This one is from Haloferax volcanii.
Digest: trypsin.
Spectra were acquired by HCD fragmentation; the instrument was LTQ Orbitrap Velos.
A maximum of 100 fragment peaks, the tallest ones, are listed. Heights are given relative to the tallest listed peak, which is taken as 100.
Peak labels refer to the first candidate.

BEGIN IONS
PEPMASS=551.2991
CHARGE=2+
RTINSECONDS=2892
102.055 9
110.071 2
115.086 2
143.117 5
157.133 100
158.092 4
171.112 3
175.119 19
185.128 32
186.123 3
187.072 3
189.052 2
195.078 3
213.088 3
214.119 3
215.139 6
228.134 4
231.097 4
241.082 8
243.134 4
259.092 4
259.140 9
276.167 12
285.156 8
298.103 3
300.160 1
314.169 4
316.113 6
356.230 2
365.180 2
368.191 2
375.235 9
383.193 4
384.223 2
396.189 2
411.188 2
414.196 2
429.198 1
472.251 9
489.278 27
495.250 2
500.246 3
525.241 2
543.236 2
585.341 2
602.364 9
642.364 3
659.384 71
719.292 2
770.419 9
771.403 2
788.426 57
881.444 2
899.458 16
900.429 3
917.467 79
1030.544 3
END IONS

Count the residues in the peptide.
10 residues in total.

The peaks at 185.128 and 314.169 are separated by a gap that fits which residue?
A difference of 129.041 is observed; it matches glutamate (E), residue mass 129.043.

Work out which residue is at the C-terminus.
Arginine, written R.

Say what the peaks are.
175.119: y1 +R, 276.167: y2 +T, 375.235: y3 +V, 489.278: y4 +N, 602.364: y5 +L, 659.384: y6 +G, 788.426: y7 +E, 917.467: y8 +E, 1030.544: y9 +L, 185.128: b2 +AL, 314.169: b3 +E, 158.092: y1-NH3, 259.140: y2-NH3, 472.251: y4-NH3, 585.341: y5-NH3, 770.419: y7-H2O, 771.403: y7-NH3, 899.458: y8-H2O, 157.133: a2, 143.117: internal-GL-CO, 171.112: internal-GL, 186.123: internal-NV-CO, 187.072: internal-EG, 214.119: internal-NV, 215.139: internal-LE-CO, 228.134: internal-LN, 231.097: internal-EE-CO, 241.082: internal-EE-H2O, 243.134: internal-LE, 259.092: internal-EE, 285.156: internal-GLN, 298.103: internal-EEG-H2O, 316.113: internal-EEG, 384.223: internal-GLNV, 414.196: internal-EGLN, 429.198: internal-LEEG, 102.055: immonium E

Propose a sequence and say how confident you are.
#1 ALEEGLNVTR (99%)

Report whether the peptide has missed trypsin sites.
None.

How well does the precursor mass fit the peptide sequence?
The expected m/z is 551.2986, making the error +1.0 ppm.

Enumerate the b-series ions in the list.
b2 and b3.

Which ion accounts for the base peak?
It is a2 at m/z 157.133: the first 2 residues (AL), charge 1+, minus CO.